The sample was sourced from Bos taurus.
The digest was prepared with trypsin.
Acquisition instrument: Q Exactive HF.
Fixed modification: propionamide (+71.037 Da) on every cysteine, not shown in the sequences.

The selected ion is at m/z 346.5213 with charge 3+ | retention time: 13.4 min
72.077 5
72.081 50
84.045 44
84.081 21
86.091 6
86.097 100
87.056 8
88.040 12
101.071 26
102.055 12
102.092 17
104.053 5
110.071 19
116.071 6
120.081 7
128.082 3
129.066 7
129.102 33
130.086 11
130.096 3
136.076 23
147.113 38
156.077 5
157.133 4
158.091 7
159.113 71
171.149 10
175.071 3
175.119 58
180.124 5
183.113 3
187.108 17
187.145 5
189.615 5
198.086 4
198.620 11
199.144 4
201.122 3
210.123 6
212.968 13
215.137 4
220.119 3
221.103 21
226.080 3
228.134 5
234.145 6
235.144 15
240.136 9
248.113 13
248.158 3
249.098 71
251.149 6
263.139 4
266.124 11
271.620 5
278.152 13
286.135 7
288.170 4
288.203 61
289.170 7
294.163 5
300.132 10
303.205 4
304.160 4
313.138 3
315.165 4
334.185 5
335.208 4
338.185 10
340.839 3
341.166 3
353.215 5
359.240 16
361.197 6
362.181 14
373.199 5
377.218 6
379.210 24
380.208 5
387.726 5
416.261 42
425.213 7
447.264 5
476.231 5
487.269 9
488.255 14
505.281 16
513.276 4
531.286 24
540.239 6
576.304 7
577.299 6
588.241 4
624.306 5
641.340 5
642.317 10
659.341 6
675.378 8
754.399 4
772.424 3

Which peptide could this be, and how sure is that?
QHIQDGALR - 99%

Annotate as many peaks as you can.
175.119 -> y1, 288.203 -> y2, 359.240 -> y3, 180.124 -> y3^2+, 416.261 -> y4, 531.286 -> y5, 659.341 -> y6, 772.424 -> y7, 266.124 -> b2, 379.210 -> b3, 158.091 -> y1-NH3, 513.276 -> y5-H2O, 641.340 -> y6-H2O, 642.317 -> y6-NH3, 248.113 -> b2-H2O, 249.098 -> b2-NH3, 361.197 -> b3-H2O, 362.181 -> b3-NH3, 101.071 -> a1, 340.839 -> p-NH3^3+, 129.066 -> int. GA, 251.149 -> int. HI, 84.045 -> Q-NH3 immonium, 86.097 -> L/I immonium, 88.040 -> D immonium, 110.071 -> H immonium